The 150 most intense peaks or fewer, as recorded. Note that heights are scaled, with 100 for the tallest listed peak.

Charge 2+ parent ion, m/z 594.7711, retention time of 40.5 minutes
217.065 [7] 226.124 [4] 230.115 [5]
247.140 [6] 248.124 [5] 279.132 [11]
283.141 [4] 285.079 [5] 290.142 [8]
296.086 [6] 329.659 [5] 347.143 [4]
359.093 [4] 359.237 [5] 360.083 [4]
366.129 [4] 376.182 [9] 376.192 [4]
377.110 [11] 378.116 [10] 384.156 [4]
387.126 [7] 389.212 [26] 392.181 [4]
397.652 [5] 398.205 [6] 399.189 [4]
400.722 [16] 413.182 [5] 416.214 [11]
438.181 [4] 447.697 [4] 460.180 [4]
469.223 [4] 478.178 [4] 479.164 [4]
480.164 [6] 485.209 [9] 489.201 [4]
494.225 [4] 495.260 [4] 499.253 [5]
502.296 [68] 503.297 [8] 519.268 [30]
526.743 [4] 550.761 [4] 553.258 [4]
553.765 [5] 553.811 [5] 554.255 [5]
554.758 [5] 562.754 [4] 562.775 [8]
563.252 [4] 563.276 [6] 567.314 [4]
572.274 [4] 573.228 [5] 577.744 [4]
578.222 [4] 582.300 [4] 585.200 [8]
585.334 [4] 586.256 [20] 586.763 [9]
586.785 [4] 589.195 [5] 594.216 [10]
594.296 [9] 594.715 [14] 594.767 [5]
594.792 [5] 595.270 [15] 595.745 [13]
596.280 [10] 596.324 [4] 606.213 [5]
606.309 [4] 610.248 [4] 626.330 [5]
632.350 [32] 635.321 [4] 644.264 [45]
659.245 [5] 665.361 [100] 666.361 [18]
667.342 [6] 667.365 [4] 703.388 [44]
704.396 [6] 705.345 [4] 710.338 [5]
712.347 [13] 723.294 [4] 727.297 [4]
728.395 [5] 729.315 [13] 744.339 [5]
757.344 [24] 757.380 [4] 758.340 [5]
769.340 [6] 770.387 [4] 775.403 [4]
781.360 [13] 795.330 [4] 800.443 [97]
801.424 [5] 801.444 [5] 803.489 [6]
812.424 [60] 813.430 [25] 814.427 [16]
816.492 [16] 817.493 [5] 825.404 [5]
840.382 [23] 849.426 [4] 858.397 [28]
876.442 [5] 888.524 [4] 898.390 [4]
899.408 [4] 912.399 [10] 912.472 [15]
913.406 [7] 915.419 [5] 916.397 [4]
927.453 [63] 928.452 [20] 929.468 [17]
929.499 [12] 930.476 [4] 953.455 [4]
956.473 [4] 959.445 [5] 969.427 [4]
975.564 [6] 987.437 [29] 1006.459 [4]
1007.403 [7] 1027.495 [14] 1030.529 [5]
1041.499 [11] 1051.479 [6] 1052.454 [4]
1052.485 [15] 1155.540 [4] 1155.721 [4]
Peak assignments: 290.142 [y2 +DR], 389.212 [y3 +V], 502.296 [y4 +I], 665.361 [y5 +Y], 812.424 [y6 +F], 927.453 [y7 +D], 1041.499 [y8 +N], 377.110 [b3 +M[Oxidation]ND], 899.408 [b7], 398.205 [y6-17^2], 360.083 [b3-17], 460.180 [b4-64], 586.256 [precursor-17^2], 594.767 [precursor^2], 503.297 [y4 13C], 586.763 [precursor-17^2 13C], 666.361 [y5 13C], 667.365 [y5 13C2], 813.430 [y6 13C], 814.427 [y6 13C2], 928.452 [y7 13C]
Candidate sequences:
#1 M[Oxidation]NDFYIVDR (firm)
Calculated mass: 1187.5281 Da
Mass error: -0.4 ppm
Matched intensity: 31%
Bond coverage: 7 of 8
Species: Homo sapiens
Stretches of unproven order: D8-R9

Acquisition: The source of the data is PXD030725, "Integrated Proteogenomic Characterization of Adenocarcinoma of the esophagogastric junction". The sample under study is from Homo sapiens. Recorded for this sample: material: esophagogastric junction tissue. Proteolysis: trypsin. Spectra were acquired on autoflex.